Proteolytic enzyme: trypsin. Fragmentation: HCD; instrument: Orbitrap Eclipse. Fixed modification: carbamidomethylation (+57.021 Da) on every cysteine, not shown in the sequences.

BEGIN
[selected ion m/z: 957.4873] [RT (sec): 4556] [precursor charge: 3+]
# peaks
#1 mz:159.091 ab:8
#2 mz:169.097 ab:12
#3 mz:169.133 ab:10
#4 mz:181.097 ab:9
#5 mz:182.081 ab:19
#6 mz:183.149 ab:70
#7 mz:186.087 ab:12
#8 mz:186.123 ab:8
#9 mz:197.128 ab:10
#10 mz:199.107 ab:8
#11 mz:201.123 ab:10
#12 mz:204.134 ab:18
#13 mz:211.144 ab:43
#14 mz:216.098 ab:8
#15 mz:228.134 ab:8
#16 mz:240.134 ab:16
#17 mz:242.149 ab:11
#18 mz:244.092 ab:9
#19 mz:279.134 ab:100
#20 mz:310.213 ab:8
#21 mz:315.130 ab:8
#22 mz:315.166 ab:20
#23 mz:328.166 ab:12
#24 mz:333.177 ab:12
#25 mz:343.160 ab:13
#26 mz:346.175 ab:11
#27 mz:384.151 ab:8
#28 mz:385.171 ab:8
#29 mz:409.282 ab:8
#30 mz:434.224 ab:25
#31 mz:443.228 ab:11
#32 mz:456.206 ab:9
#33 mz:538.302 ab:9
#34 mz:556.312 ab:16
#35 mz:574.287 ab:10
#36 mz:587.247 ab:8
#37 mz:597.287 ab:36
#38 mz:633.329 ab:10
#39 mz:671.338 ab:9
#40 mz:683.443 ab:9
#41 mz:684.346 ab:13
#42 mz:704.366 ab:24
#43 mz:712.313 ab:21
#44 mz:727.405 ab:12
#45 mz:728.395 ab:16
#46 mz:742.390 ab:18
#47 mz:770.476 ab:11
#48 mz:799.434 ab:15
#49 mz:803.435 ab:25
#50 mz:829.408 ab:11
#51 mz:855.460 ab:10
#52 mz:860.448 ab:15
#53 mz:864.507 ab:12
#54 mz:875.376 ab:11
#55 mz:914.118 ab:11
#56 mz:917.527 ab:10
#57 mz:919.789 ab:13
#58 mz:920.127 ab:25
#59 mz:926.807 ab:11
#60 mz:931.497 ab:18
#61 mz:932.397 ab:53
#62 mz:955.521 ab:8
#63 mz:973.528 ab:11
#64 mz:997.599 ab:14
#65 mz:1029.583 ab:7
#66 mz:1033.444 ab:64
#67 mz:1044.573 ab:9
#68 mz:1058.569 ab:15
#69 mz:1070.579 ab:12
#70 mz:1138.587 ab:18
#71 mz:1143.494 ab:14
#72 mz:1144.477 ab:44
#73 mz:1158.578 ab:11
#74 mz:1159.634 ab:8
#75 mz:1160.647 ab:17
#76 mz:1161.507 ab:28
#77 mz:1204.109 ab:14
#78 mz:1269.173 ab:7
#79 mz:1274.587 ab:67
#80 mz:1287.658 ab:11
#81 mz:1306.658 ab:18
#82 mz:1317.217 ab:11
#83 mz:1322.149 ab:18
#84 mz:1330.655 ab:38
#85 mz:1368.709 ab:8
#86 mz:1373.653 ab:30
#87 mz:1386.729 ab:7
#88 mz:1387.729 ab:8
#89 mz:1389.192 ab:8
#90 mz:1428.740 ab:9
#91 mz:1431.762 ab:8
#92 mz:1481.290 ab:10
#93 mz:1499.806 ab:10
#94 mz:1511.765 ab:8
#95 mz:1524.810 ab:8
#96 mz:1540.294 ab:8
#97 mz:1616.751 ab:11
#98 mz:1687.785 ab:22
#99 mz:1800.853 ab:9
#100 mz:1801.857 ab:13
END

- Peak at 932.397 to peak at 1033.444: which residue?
  Measured gap 101.047 versus residue mass 101.048: a match to threonine (T).

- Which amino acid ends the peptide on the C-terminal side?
  Residue: lysine (K).

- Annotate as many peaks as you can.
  {"204.134": "y2", "333.177": "y3", "434.224": "y4", "597.287": "y5", "712.313": "y6", "875.376": "y7", "932.397": "y8", "1033.444": "y9", "1161.507": "y10", "1274.587": "y11", "1373.653": "y12", "1616.751": "y14", "1687.785": "y15", "1800.853": "y16", "1330.655": "y24++", "919.789": "y25+++", "211.144": "b2", "556.312": "b5", "855.460": "b8", "1070.579": "b10", "186.123": "y2-H2O", "315.166": "y3-H2O", "1143.494": "y10-H2O", "1144.477": "y10-NH3", "1322.149": "y24-NH3++", "538.302": "b5-H2O", "183.149": "a2", "181.097": "internal PT-H2O", "186.087": "internal AN", "199.107": "internal PT", "216.098": "internal NE-CO", "242.149": "internal LQ", "244.092": "internal NE", "315.130": "internal ANE", "328.166": "internal PTF-H2O", "343.160": "internal NEV", "346.175": "internal PTF", "443.228": "internal PPTF", "574.287": "internal PTFLD", "671.338": "internal PPTFLD", "920.127": "y25+++ iso1", "1801.857": "y16 iso1"}

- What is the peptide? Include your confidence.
  LPPTFLDASKIANEVLQTGYDYTEGK (99%)